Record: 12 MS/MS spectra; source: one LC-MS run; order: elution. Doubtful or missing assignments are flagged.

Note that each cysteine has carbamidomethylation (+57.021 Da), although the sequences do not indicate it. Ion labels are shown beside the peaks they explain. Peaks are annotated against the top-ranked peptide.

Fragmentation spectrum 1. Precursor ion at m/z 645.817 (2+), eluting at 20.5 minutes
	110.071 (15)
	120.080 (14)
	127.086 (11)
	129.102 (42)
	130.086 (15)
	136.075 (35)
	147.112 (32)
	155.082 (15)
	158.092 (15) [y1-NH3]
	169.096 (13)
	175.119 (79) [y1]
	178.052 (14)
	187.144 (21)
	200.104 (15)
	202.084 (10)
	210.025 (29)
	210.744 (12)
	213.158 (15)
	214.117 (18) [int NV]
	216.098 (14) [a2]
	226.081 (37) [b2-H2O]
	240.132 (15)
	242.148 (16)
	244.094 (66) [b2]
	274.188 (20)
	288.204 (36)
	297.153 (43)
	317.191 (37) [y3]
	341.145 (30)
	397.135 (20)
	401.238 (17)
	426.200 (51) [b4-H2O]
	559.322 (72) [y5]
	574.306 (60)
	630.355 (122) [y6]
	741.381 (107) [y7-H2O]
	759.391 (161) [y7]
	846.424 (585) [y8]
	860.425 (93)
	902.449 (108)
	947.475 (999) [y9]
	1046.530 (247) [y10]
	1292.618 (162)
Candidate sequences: {"ENVTSEALEAAR picked at isotope +1": "90%"}
Modifications: none
Explained intensity: 74%

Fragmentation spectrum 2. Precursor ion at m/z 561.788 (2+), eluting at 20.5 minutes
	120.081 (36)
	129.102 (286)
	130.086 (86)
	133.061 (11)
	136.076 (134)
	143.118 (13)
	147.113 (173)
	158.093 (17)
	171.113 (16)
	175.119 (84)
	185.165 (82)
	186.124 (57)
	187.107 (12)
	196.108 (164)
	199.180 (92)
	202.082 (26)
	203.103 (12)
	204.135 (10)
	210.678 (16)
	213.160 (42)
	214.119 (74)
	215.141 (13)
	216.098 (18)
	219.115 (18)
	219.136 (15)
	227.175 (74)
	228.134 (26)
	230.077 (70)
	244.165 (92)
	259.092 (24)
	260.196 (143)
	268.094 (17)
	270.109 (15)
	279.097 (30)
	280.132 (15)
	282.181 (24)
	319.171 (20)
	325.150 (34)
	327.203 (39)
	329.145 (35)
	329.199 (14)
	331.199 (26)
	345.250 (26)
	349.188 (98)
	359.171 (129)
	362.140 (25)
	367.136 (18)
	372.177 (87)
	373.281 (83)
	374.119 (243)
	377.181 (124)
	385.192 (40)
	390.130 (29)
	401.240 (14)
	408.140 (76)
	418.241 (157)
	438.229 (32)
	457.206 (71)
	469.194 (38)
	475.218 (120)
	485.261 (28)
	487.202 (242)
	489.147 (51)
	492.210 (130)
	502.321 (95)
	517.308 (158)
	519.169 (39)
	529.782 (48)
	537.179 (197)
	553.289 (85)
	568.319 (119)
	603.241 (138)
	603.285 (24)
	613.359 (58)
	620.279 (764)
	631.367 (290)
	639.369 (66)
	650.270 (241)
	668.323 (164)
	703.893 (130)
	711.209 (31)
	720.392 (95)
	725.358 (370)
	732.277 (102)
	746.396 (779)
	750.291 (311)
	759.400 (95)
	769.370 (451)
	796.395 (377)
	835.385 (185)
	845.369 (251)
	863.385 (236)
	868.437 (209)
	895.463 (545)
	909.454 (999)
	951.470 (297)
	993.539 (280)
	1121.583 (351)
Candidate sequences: no reliable match

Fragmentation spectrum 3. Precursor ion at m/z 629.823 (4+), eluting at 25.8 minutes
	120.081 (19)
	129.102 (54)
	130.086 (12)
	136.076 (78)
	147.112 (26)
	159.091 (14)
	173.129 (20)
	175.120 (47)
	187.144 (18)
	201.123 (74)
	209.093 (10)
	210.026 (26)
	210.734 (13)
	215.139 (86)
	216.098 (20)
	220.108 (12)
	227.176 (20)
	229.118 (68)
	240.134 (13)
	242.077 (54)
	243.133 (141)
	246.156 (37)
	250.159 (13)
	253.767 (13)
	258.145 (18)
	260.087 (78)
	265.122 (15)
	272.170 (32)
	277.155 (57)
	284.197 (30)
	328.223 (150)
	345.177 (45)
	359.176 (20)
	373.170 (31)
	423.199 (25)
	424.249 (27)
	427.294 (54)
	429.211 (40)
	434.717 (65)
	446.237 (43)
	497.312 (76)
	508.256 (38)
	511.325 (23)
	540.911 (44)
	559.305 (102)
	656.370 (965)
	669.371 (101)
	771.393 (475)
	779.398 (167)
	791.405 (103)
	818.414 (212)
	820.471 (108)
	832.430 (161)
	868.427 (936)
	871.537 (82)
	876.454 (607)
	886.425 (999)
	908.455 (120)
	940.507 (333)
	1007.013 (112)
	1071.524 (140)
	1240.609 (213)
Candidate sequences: unidentified
A peptide near this m/z would explain some peaks: GSDLDDPLAEAR/2 at m/z 629.80, with y1 175.120, y2 246.156, b3 260.087, b4 373.170, y4 446.237, y6 656.370, y8 886.425

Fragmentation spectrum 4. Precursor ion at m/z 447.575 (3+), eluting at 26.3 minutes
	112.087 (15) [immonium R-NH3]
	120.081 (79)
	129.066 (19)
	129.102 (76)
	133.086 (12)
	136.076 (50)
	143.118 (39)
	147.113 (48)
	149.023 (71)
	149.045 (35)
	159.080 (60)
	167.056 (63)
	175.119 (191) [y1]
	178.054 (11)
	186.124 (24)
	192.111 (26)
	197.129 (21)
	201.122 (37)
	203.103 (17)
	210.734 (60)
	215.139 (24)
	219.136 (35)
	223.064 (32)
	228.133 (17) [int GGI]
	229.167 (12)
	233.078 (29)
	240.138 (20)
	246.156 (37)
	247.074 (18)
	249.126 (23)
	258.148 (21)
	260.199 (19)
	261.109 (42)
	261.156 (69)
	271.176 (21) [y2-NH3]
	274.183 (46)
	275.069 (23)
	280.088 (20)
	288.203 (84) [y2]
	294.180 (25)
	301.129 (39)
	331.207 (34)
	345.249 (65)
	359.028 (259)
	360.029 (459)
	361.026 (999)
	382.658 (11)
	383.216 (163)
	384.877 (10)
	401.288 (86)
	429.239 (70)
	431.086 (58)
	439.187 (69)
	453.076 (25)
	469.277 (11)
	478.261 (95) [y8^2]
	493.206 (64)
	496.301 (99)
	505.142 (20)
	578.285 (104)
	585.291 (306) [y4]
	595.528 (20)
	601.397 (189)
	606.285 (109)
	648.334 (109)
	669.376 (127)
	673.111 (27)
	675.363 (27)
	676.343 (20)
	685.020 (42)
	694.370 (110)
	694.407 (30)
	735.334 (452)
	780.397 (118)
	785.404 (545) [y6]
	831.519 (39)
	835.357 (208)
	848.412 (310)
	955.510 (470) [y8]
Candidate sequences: {"SAGGIGLSIHCIR": "70%", "anything else": "30%"}

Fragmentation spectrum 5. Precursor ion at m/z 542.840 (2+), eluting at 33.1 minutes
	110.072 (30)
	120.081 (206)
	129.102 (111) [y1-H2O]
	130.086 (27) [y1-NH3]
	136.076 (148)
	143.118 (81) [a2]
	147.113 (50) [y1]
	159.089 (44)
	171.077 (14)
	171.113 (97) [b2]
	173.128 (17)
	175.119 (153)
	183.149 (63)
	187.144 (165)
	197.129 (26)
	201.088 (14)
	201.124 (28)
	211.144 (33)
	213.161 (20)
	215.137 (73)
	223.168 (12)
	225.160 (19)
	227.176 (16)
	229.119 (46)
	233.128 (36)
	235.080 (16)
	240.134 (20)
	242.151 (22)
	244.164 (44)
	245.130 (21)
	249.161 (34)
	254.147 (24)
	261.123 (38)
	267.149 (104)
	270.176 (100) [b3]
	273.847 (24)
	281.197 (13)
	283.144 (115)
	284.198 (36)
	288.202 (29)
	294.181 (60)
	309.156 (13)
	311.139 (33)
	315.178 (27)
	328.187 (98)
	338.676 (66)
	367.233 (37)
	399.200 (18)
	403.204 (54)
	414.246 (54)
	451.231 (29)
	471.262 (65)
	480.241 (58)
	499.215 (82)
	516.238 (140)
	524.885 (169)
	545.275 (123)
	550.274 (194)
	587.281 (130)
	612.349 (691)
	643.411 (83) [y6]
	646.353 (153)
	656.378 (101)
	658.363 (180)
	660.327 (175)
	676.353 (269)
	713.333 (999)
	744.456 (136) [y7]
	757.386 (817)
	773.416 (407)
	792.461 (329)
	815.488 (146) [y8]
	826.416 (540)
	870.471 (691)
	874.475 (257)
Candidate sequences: {"AVVATAQALLK": "50%", "anything else": "50%"}

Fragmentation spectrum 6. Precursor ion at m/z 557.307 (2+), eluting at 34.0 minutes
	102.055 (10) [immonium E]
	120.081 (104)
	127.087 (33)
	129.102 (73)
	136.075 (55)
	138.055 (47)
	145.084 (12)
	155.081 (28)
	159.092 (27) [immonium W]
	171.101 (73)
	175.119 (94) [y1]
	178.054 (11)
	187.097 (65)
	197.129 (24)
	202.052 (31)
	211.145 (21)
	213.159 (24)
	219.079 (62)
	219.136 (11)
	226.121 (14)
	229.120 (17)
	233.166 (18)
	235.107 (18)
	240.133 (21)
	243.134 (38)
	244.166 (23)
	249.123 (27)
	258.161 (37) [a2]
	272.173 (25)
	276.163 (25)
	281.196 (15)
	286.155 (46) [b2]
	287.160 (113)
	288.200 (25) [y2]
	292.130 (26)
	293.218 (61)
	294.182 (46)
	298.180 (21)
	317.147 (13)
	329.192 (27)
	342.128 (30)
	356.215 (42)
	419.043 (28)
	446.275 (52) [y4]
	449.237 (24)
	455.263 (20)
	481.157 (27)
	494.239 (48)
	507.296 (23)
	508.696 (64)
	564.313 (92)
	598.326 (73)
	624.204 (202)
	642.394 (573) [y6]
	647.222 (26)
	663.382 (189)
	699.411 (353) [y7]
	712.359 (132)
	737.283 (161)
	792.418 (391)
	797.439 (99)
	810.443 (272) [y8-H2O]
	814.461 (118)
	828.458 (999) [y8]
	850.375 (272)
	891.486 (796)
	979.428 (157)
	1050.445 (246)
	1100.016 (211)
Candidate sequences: {"VWEGPVGTLR": "90%"}
Modifications: none
Explained intensity: 35%
Protein: Amine oxidase domain-containing protein (CHLRE_03g207150v5, A0A2K3DYX4)
Protein's organism: Chlamydomonas reinhardtii

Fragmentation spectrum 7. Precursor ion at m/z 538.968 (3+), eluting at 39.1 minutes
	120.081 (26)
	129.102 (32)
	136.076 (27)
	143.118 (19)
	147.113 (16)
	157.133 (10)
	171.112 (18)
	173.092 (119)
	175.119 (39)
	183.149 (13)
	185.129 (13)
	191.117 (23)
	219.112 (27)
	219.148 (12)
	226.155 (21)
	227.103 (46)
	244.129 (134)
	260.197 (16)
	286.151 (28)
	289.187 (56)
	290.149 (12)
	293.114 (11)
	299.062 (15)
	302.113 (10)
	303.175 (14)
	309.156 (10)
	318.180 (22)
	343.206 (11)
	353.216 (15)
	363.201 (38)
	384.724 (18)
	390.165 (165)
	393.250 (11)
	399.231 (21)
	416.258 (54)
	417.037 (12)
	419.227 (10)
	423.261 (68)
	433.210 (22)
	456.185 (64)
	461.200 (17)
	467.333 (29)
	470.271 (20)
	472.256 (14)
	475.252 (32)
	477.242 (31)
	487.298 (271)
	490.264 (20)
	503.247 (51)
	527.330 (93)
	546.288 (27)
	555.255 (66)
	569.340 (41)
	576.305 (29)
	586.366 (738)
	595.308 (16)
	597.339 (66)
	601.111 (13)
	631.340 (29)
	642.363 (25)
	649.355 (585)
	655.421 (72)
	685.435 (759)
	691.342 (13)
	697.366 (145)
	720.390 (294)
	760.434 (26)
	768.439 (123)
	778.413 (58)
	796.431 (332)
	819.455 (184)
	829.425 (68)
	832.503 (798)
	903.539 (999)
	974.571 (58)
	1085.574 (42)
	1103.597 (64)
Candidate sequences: no confident match

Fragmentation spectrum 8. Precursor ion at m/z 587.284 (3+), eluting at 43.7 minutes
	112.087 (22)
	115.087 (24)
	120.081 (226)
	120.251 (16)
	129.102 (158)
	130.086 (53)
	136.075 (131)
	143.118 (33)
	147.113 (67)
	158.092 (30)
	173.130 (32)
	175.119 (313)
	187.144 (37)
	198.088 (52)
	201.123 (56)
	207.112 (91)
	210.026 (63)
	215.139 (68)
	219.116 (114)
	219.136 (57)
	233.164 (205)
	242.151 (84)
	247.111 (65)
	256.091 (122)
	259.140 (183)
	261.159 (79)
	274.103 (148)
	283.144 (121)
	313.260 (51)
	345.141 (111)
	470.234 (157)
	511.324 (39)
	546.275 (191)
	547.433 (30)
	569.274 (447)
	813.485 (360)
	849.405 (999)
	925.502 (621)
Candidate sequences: no confident match

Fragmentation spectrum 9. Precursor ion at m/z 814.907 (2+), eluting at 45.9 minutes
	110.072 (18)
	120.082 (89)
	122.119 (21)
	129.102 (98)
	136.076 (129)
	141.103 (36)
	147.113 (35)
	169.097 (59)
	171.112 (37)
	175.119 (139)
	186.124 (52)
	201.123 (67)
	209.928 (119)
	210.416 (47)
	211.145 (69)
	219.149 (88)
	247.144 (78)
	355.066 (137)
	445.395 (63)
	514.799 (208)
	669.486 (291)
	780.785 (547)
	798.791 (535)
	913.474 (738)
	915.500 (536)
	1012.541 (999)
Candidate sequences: unassigned

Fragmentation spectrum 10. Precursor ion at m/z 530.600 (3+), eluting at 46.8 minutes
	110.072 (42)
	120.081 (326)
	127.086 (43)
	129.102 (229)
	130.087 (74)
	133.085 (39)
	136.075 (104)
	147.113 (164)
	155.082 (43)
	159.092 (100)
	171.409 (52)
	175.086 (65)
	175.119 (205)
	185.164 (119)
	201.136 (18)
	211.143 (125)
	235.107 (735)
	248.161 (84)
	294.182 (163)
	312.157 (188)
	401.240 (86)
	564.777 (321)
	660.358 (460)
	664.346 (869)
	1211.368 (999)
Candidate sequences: unknown

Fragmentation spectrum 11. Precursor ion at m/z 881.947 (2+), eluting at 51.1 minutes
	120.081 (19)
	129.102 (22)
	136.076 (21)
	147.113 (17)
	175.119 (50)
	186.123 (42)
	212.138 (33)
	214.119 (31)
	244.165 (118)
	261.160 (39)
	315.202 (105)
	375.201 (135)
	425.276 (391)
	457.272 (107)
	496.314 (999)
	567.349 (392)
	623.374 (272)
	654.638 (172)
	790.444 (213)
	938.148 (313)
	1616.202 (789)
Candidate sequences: no confident match

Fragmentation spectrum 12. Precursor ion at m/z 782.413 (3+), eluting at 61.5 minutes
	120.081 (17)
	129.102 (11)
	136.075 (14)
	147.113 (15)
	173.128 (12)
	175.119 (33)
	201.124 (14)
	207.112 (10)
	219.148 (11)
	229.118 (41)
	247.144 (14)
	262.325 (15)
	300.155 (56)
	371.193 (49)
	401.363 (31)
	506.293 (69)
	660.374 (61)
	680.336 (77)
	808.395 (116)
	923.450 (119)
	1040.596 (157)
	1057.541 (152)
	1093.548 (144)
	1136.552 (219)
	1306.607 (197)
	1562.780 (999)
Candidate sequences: unknown

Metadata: Sample organism: Chlamydomonas reinhardtii. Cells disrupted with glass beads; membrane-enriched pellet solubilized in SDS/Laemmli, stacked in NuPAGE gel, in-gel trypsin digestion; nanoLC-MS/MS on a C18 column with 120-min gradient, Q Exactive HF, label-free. The enzyme used for digestion was trypsin. The spectra were recorded on Q Exactive HF.